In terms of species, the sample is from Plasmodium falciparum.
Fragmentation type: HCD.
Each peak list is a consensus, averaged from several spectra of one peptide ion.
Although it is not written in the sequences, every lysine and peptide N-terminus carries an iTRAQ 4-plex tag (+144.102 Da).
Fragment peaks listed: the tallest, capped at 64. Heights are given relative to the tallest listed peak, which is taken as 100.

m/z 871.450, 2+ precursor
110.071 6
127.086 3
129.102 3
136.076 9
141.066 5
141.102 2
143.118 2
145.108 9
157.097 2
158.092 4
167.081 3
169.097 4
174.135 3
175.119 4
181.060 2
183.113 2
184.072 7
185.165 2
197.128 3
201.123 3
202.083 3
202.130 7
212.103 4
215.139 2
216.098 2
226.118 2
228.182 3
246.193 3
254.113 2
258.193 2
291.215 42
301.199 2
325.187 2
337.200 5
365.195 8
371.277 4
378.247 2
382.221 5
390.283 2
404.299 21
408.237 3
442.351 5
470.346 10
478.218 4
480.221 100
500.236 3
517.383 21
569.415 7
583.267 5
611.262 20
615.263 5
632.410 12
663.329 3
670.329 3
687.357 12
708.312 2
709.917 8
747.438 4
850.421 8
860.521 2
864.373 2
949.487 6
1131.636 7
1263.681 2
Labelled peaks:
291.215	y1+ +K
404.299	y2+ +L
517.383	y3+ +L
632.410	y4+ +D
747.438	y5+ +D
860.521	y6+ +L
1131.636	y9+ +PSS
202.130	b1+ +G
365.195	b2+ +Y
480.221	b3+ +D
611.262	b4+ +M
708.312	b5+ +P
864.373	b7-H2O+
174.135	a1+
337.200	a2+
583.267	a4+
183.113	int. SL-H2O
201.123	int. SL
500.236	int. PSSLD
615.263	int. PSSLDD
136.076	Y immonium
145.108	cleaved tag
Candidates, best first: {"GYDMPSSLDDLLK": 0.99}
Chemical formula: C71[13C]6H124N16[15N]2O25S
Calculated monoisotopic mass: 1740.8848 Da
Share of listed intensity explained: 64%
Cleavages seen: 11 of 12
Order not shown by the fragments: none